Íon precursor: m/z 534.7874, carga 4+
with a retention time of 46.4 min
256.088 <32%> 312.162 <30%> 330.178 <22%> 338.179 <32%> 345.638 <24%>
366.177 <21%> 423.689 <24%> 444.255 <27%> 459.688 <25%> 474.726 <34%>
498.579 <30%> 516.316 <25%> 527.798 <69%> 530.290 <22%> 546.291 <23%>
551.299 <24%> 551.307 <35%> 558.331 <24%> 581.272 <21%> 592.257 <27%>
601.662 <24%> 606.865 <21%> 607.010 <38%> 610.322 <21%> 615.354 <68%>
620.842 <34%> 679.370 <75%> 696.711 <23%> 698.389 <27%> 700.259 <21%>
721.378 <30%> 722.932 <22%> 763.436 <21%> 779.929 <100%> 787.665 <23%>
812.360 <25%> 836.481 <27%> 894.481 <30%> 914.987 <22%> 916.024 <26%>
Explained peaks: 516.32 -> y_5; 551.31 -> y_10^2; 615.35 -> y_11^2 +K; 779.93 -> y_14^2 +DTI; 836.48 -> y_15^2 +L; 607.01 -> y_16^3 +F; 530.29 -> prec-H2O^4; 330.18 -> KSN internal
Best candidate: TTDFLDTIKSNLDRALGKQ (confidence 0.90)
Theoretical neutral mass: 2135.1222 Da
Intensity explained: 27%
Bonds covered: 6 of 18
Precursor neutral mass: 2135.120 Da
Order taken from the database: T1-D3, D6-I8, S10-R14, A15-Q19

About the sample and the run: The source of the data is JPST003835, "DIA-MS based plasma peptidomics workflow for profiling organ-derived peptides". Taxonomy: Mus musculus. Recorded for this sample: material: kidney; extract: endogenous peptide extract. The samples were not digested with a protease. The experiment used timsTOF HT as its mass spectrometer.